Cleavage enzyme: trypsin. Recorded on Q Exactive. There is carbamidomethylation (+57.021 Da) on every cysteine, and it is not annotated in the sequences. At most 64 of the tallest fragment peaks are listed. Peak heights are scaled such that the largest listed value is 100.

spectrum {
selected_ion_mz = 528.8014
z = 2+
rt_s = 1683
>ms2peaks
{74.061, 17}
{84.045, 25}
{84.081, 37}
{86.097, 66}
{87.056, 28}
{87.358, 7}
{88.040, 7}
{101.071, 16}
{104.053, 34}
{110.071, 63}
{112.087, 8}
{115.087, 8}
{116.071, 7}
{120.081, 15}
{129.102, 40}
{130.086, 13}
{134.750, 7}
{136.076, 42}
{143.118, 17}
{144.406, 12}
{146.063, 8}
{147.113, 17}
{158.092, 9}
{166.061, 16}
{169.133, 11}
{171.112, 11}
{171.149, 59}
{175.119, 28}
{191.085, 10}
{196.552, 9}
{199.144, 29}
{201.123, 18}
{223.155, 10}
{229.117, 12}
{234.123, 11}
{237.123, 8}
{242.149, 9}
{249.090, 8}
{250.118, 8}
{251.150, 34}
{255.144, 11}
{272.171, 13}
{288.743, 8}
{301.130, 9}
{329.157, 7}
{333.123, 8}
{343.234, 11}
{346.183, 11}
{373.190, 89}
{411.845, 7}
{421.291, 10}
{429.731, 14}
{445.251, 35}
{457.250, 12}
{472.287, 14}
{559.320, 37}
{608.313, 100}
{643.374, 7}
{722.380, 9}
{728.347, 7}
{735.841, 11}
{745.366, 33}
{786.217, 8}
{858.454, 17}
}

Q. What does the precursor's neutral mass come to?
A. Take the m/z, subtract 1.00728, multiply what remains by 2, and you get 1055.588 Da.

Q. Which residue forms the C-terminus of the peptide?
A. Residue: arginine (R).

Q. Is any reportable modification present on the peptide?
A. Nope.

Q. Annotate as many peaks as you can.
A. y1 +R 175.119, y3 +NG 346.183, y4 +V 445.251, y5 +Y 608.313, y6 +H 745.366, y6(2+) 373.190, y7 +L 858.454, y7(2+) 429.731, b2 +VV 199.144, y1-17 158.092, y3-17 329.157, y6-17 728.347, a2 171.149, LH-28 internal 223.155, LH internal 251.150, HY internal 301.130, imm. L/I 86.097, imm. N 87.056, imm. H 110.071, imm. R-17 112.087, imm. Y 136.076

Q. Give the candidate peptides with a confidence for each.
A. VVLHYVNGR
P(correct): 99%
Likely also present: MSNYSTVPR (2+, m/z 527.75): y2 272.171, b3 333.123, y4 472.287, y5 559.320, y6 722.380